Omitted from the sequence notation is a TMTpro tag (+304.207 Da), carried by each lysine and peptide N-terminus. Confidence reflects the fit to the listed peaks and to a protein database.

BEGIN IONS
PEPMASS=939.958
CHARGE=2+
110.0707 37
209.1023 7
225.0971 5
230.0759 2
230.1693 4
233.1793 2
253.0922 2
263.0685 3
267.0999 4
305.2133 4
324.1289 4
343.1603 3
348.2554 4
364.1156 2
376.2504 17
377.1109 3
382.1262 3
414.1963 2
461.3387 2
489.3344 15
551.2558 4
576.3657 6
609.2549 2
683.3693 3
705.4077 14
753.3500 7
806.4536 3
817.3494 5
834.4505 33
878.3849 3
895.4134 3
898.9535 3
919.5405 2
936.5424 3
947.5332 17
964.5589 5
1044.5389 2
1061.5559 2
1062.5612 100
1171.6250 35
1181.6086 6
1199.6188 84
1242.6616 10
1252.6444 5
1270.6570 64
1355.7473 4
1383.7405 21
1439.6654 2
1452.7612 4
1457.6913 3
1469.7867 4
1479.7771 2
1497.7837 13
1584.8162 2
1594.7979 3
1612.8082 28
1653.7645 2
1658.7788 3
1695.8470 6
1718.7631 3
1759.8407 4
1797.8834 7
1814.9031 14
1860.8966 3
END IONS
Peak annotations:
| m/z | ion |
|---|---|
| 267.0999 | y2 |
| 382.1262 | y3 |
| 609.2549 | y5 |
| 817.3494 | y7 |
| 376.2504 | b1 |
| 489.3344 | b2 |
| 576.3657 | b3 |
| 705.4077 | b4 |
| 834.4505 | b5 |
| 947.5332 | b6 |
| 1062.5612 | b7 |
| 1199.6188 | b8 |
| 1270.6570 | b9 |
| 1383.7405 | b10 |
| 1497.7837 | b11 |
| 1612.8082 | b12 |
| 1759.8407 | b13 |
| 364.1156 | y3-H2O |
| 753.3500 | y7-CH4SO |
| 1439.6654 | y13-CH4SO |
| 1181.6086 | b8-H2O |
| 1252.6444 | b9-H2O |
| 683.3693 | b10-H2O²⁺ |
| 1479.7771 | b11-H2O |
| 1594.7979 | b12-H2O |
| 1695.8470 | b13-CH4SO |
| 348.2554 | a1 |
| 461.3387 | a2 |
| 806.4536 | a5 |
| 919.5405 | a6 |
| 1171.6250 | a8 |
| 1242.6616 | a9 |
| 1355.7473 | a10 |
| 1469.7867 | a11 |
| 1584.8162 | a12 |
| 209.1023 | internal-HA |
| 225.0971 | internal-DH-CO |
| 230.0759 | internal-ND |
| 253.0922 | internal-DH |
| 263.0685 | internal-DM[Oxidation] |
| 324.1289 | internal-DHA |
| 343.1603 | internal-LND |
| 377.1109 | internal-NDM[Oxidation] |
| 414.1963 | internal-ALND |
| 110.0707 | immonium H |
| 305.2133 | cleaved tag |
Best candidate: AISEELDHALNDM[Oxidation]T (confidence 0.99)
PTMs: oxidation on M13; Chemical formula: C72[13C]7H128N18[15N]2O30S; Monoisotopic mass: 1877.9001 Da; Bonds covered: 13 of 13; Neutral mass: 1877.901 Da; Order taken from the database: none

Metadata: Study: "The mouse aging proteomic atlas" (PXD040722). The origin of the sample is Mus musculus. Sample details: strain: C57BL/6J; genotype: wild type; mixed in run: ages 6, 15, 24 and 30 months. Proteins were cut into peptides with trypsin. Spectra were acquired on Orbitrap Fusion Lumos.